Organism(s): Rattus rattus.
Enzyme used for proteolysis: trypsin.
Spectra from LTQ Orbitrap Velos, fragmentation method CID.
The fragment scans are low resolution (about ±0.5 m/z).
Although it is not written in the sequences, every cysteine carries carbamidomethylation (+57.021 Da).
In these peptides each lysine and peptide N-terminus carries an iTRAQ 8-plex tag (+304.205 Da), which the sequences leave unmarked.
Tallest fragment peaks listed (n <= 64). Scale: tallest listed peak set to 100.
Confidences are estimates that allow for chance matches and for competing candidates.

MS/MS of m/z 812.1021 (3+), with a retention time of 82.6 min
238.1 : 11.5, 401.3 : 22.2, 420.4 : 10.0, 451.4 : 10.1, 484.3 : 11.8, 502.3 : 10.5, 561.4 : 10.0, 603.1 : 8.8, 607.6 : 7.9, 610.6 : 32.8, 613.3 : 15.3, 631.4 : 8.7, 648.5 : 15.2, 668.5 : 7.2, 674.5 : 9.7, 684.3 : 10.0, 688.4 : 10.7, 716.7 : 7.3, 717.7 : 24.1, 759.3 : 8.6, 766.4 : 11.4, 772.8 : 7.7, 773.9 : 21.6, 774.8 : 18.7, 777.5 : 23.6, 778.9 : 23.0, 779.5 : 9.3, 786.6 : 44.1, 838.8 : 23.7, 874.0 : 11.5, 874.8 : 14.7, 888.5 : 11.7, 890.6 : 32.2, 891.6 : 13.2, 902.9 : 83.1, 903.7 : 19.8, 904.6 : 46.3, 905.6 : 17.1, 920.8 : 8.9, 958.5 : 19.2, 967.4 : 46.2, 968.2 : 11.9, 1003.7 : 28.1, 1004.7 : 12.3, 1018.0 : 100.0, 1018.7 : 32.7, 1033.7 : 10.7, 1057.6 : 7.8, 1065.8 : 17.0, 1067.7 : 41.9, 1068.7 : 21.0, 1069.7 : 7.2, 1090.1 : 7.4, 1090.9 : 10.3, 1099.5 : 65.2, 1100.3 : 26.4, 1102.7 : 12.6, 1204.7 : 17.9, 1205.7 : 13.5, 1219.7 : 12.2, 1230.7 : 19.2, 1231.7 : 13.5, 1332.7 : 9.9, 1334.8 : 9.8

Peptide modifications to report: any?
No modification to report.

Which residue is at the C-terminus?
R = arginine.

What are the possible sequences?
1. DLDELIVQHYTELTTAIR (90%)

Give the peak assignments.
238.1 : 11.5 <?>, 401.3 : 22.2 <?>, 420.4 : 10.0 <b1>, 451.4 : 10.1 <?>, 484.3 : 11.8 <?>, 502.3 : 10.5 <?>, 561.4 : 10.0 <y5>, 603.1 : 8.8 <y10(2+)>, 607.6 : 7.9 <?>, 610.6 : 32.8 <?>, 613.3 : 15.3 <?>, 631.4 : 8.7 <?>, 648.5 : 15.2 <b3>, 668.5 : 7.2 <?>, 674.5 : 9.7 <y6>, 684.3 : 10.0 <?>, 688.4 : 10.7 <?>, 716.7 : 7.3 <y12(2+)>, 717.7 : 24.1 <?>, 759.3 : 8.6 <?>, 766.4 : 11.4 <?>, 772.8 : 7.7 <y13(2+)>, 773.9 : 21.6 <?>, 774.8 : 18.7 <?>, 777.5 : 23.6 <b4>, 778.9 : 23.0 <?>, 779.5 : 9.3 <?>, 786.6 : 44.1 <?>, 838.8 : 23.7 <?>, 874.0 : 11.5 <?>, 874.8 : 14.7 <?>, 888.5 : 11.7 <?>, 890.6 : 32.2 <b5>, 891.6 : 13.2 <b5 M+1>, 902.9 : 83.1 <?>, 903.7 : 19.8 <?>, 904.6 : 46.3 <y8>, 905.6 : 17.1 <y8 M+1>, 920.8 : 8.9 <?>, 958.5 : 19.2 <?>, 967.4 : 46.2 <?>, 968.2 : 11.9 <?>, 1003.7 : 28.1 <b6>, 1004.7 : 12.3 <b6 M+1>, 1018.0 : 100.0 <?>, 1018.7 : 32.7 <?>, 1033.7 : 10.7 <?>, 1057.6 : 7.8 <?>, 1065.8 : 17.0 <?>, 1067.7 : 41.9 <y9>, 1068.7 : 21.0 <y9 M+1>, 1069.7 : 7.2 <?>, 1090.1 : 7.4 <?>, 1090.9 : 10.3 <?>, 1099.5 : 65.2 <?>, 1100.3 : 26.4 <?>, 1102.7 : 12.6 <b7>, 1204.7 : 17.9 <y10>, 1205.7 : 13.5 <y10 M+1>, 1219.7 : 12.2 <?>, 1230.7 : 19.2 <b8>, 1231.7 : 13.5 <b8 M+1>, 1332.7 : 9.9 <y11>, 1334.8 : 9.8 <?>

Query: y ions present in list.
y5, y6, y8, y9, y10, y11, y12 and y13.

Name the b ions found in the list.
b1, b3, b4, b5, b6, b7 and b8.

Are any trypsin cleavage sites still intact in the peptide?
Zero missed sites.